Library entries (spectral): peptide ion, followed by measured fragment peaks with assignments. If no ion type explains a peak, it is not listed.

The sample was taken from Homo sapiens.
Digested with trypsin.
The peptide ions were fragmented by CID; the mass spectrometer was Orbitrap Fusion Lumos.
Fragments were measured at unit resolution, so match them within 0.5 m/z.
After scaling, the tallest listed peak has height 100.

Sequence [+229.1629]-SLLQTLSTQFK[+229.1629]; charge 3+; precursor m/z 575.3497
317.2 8 b_1
376.4 59 y_1
377.7 5 b_5-H2O++
386.7 7 b_5++
402.3 7 a_2
420.3 7 y_5++
434.3 34 b_6-H2O++
443.3 29 b_6++
477.9 9 b_7-H2O++
486.9 24 b_7++
523.3 93 y_2
524.3 9 y_2 M+1
528.4 50 b_8-H2O++
537.2 5 b_8++
569.3 6 precursor-H2O+++
592.4 12 b_9-H2O++
601.4 19 b_9++
651.4 20 y_3
652.5 3 y_3 M+1
671.4 6 b_4
675.0 100 b_10++
752.5 7 y_4
772.4 8 b_5
839.5 14 y_5
885.6 30 b_6
886.5 4 b_6 M+1
972.5 11 b_7
Chance of being right: 99%

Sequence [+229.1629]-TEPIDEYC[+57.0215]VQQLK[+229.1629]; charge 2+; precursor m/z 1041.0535
376.2 18 y_1
460.3 34 b_2
728.4 20 y_4-NH3
745.4 20 y_4
785.4 100 b_5
844.6 14 y_5
914.4 20 b_6
1004.7 18 y_6
1032.2 23 precursor-H2O++
1077.5 10 b_7
1167.8 12 y_7
1237.5 10 b_8
1296.7 85 y_8
1297.6 12 y_8 M+1
1336.6 11 b_9
1411.7 20 y_9
1464.6 15 b_10
1592.7 12 b_11
1621.8 71 y_11
1705.8 17 b_12
1750.8 14 y_12
Chance of being right: 99%

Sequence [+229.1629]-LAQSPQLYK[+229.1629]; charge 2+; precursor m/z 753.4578
315.3 9 a_1
343.3 23 b_1
376.3 21 y_1
386.4 3 a_2
414.3 22 b_2
439.3 2 y_5++
514.3 8 a_3
539.4 29 y_2
540.3 2 y_2 M+1
542.4 46 b_3
543.4 2 b_3 M+1
601.4 12 a_4
611.4 5 b_4-H2O
629.3 62 b_4
630.4 4 b_4 M+1
652.4 16 y_3
744.7 31 precursor-H2O++
780.5 5 y_4
826.5 2 a_6
854.5 16 b_6
855.4 1 b_6 M+1
877.5 100 y_5
878.6 7 y_5 M+1
939.6 6 a_7
946.6 3 y_6-H2O
964.6 53 y_6
965.5 4 y_6 M+1
967.6 24 b_7
968.7 2 b_7 M+1
1074.6 4 y_7-H2O
1075.6 11 y_7-NH3
1092.7 26 y_7
1093.7 2 y_7 M+1
1102.6 3 a_8
1130.6 23 b_8
1131.7 2 b_8 M+1
1163.7 47 y_8
1164.7 4 y_8 M+1
Chance of being right: 99%

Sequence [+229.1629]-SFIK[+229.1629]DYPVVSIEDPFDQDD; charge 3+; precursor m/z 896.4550
377.1 2 y_3
492.2 2 y_4
525.5 10 b_5++
607.0 22 b_6++
704.9 26 b_8++
718.3 4 y_6-H2O
736.3 23 y_6
737.3 8 y_6 M+1
754.7 100 b_9++
798.2 28 b_10++
833.3 2 y_7-H2O
851.4 34 y_7
852.3 15 y_7 M+1
854.8 46 b_11++
919.3 95 b_12++
976.8 80 b_13++
980.3 15 y_8
981.3 8 y_8 M+1
1093.4 7 y_9
1094.5 3 y_9 M+1
1098.9 20 b_15++
1156.5 12 b_16++
1180.5 22 y_10
1181.5 15 y_10 M+1
1220.4 7 b_17++
1279.5 7 y_11
1280.5 5 y_11 M+1
1475.6 3 y_13
1476.7 3 y_13 M+1
Chance of being right: 99%

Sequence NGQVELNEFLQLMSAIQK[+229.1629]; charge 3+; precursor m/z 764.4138
300.2 2 b_3
309.4 2 y_3++
376.2 23 y_1
377.1 5 y_1 M+1
399.2 2 b_4
486.3 3 y_2-H2O
487.4 8 y_2-NH3
488.3 2 y_2-NH3 M+1
504.3 59 y_2
505.3 11 y_2 M+1
528.2 2 b_5
573.0 4 b_10++
617.4 29 y_3
618.4 9 y_3 M+1
636.8 7 b_11++
641.3 4 b_6
688.5 8 y_4
689.5 2 y_4 M+1
693.6 69 b_12++
775.5 12 y_5
776.6 5 y_5 M+1
793.7 23 b_14-H2O++
802.7 9 b_14++
829.2 100 b_15-H2O++
838.2 16 b_15++
884.4 4 b_8
885.6 5 b_16-H2O++
894.7 63 b_16++
906.6 5 y_6
1031.5 3 b_9
1032.5 2 b_9 M+1
1144.5 3 b_10
1145.6 2 b_10 M+1
1272.5 6 b_11
1273.6 5 b_11 M+1
1385.7 4 b_12
1386.7 3 b_12 M+1
1516.8 2 b_13
Chance of being right: 99%